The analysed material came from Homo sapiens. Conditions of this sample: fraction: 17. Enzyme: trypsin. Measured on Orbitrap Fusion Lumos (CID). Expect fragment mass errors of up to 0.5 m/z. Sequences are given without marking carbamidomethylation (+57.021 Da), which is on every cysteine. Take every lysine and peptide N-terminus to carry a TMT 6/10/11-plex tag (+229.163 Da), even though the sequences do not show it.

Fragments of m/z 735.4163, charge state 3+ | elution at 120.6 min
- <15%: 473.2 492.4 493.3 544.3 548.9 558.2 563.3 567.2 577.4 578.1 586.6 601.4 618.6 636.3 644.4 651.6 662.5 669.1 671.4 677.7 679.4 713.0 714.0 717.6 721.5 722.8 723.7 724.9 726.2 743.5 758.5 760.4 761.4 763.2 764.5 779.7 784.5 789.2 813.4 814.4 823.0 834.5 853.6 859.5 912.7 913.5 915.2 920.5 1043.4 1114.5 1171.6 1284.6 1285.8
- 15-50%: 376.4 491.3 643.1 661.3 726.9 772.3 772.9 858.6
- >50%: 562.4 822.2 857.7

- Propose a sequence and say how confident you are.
  1. TGLGLLQDSGLCVVADK 0.99

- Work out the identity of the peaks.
  376.4 → y1
491.3 → y2
562.4 → y3
661.3 → y4
760.4 → y5
920.5 → y6
671.4 → b5
784.5 → b6
912.7 → b7
1114.5 → b9
1171.6 → b10
586.6 → b10 2+
1284.6 → b11
643.1 → b11 2+
772.3 → b13 2+
822.2 → b14 2+
857.7 → b15 2+
915.2 → b16 2+
544.3 → y3-H2O
644.4 → y4-NH3
743.5 → y5-NH3
548.9 → b9-H2O 2+
577.4 → b10-H2O 2+
473.2 → a3 or y2-H2O
492.4 → y2 isotope
563.3 → y3 isotope
662.5 → y4 isotope
913.5 → b7 isotope
1285.8 → b11 isotope

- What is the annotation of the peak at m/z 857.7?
  The ion b15 2+ accounts for m/z 857.7: the first 15 residues (TGLGLLQDSGLCVVA), charge 2+.

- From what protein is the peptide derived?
  DNA-directed RNA polymerase I subunit RPA2 (POLR1B, Q9H9Y6), residues 443 to 459.